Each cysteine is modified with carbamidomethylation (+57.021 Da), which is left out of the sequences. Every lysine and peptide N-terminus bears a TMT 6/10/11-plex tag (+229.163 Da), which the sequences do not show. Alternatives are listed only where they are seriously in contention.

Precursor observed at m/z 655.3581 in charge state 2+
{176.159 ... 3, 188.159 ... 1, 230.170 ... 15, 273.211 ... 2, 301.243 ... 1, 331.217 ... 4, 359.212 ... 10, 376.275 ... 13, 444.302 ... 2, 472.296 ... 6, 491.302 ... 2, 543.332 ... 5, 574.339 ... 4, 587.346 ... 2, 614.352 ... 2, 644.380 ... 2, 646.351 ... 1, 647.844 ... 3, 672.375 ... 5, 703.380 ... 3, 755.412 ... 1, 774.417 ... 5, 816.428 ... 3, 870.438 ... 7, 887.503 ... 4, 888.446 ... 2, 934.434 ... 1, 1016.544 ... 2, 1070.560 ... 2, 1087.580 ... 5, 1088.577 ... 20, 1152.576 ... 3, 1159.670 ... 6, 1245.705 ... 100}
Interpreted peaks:
230.17	whole tag
331.22	a1
359.21	b1
376.28	y1
444.30	a2
472.30	b2
491.30	y2
543.33	b3
574.34	y3-CH4SO
644.38	a4
646.35	prec-H2O++
672.38	b4
703.38	y4-CH4SO
755.41	b5-CH4SO
774.42	y5-CH4SO
870.44	b6-CH4SO
887.50	y6-CH4SO
934.43	b6
Best match: ELAEM(ox)DK
Estimated probability: 99%
Monoisotopic mass: 1308.7001 Da | Mass error: +1.2 ppm | Explained intensity: 36% | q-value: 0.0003 | Protein match: ShKT domain-containing protein (NEMVEDRAFT_v1g241092, A7RW24) | Location: 43-49 | Species: Nematostella vectensis | Measured neutral mass: 1308.702 Da | Order taken from the database: none

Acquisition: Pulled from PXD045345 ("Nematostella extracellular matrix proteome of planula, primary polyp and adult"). Sample from Nematostella vectensis. Sample details: material: decellularized mesoglea (extracellular matrix). The protein sample was treated with trypsin for digestion. Mass spectrometer: Q Exactive.